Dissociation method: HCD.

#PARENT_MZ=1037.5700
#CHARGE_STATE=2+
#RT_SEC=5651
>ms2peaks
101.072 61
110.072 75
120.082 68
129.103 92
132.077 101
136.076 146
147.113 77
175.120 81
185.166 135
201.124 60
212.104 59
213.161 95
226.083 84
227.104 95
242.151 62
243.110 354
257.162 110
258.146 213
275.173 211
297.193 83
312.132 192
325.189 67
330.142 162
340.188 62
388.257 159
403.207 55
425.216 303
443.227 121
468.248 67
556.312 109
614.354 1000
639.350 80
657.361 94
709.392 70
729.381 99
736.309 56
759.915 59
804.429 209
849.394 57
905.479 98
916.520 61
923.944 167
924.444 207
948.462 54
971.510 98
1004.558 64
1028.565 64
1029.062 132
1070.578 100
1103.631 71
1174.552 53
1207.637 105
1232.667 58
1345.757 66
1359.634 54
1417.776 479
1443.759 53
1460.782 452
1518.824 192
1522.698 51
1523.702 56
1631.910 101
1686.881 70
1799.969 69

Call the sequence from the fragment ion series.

The neutral mass calculated from the precursor m/z 1037.5700 and charge 2+ is 2073.125 Da.

The y ladder begins at 19.018 (water plus a proton) and is read from the C-terminus:
y1 147.113: +128.095 = K
y2 275.173: +128.060 = Q
y3 388.257: +113.084 = L/I
y5 614.354: +226.097 = perhaps E + P (order unknown)
y6 729.381: +115.027 = D
y8 971.510: +242.129 = perhaps E + L/I, or K + N (order unknown)
y9 1070.578: +99.068 = V
y10 1207.637: +137.059 = H
y12 1417.776: +210.139 = perhaps L/I + P (order unknown)
y13 1518.824: +101.048 = T
y14 1631.910: +113.086 = L/I
Final y -> MH+: 442.22 = a gap, not read here

Start at 1.007 (a proton) and follow the b series from the N-terminus:
b2 243.110: +242.103 = perhaps N + Q (order unknown)
b3 330.142: +87.032 = S
b4 443.227: +113.085 = L/I
b5 556.312: +113.085 = L/I
b6 657.361: +101.049 = T
b ion 1004.558: +347.197 = a gap, not read here
b ion 1103.631: +99.073 = V
b ion 1232.667: +129.036 = E
b ion 1345.757: +113.090 = L/I
b ion 1460.782: +115.025 = D
b ion 1686.881: +226.099 = perhaps E + P (order unknown)
b ion 1799.969: +113.088 = L/I
Final b -> MH+ less water: 256.15 = perhaps K + Q (order unknown)

So far the sequence reads [242.103]SLLT[210.139]HVELD[226.099]LQK, with masses in place of the unread parts. I and L are not distinguished.

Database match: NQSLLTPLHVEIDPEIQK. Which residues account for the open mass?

242.103 Da is NQ, whose residues add up to 242.102.
210.139 Da is PL, whose residues add up to 210.137.
226.099 Da is PE, whose residues add up to 226.095.
Whole peptide: calculated 2073.111 Da, measured 2073.125.

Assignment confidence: confident
Fragment annotation:
- 101.072: Q immonium
- 110.072: H immonium
- 129.103: y1-H2O
- 147.113: y1
- 201.124: internal SL
- 226.083: b2-NH3
- 227.104: internal PE
- 242.151: internal IQ
- 243.110: b2
- 257.162: y2-H2O
- 258.146: y2-NH3
- 275.173: y2
- 312.132: b3-H2O
- 330.142: b3
- 340.188: internal PEI
- 388.257: y3
- 425.216: b4-H2O
- 443.227: b4
- 468.248: internal PEIQ
- 556.312: b5
- 614.354: y5
- 639.350: b6-H2O
- 657.361: b6
- 709.392: y12²⁺
- 729.381: y6
- 759.915: y13²⁺
- 916.520: y16²⁺
- 971.510: y8
- 1004.558: b9
- 1028.565: precursor-H2O²⁺
- 1029.062: precursor-NH3²⁺
- 1070.578: y9
- 1103.631: b10
- 1207.637: y10
- 1232.667: b11
- 1345.757: b12
- 1417.776: y12
- 1443.759: b13-NH3
- 1460.782: b13
- 1518.824: y13
- 1631.910: y14
- 1686.881: b15
- 1799.969: b16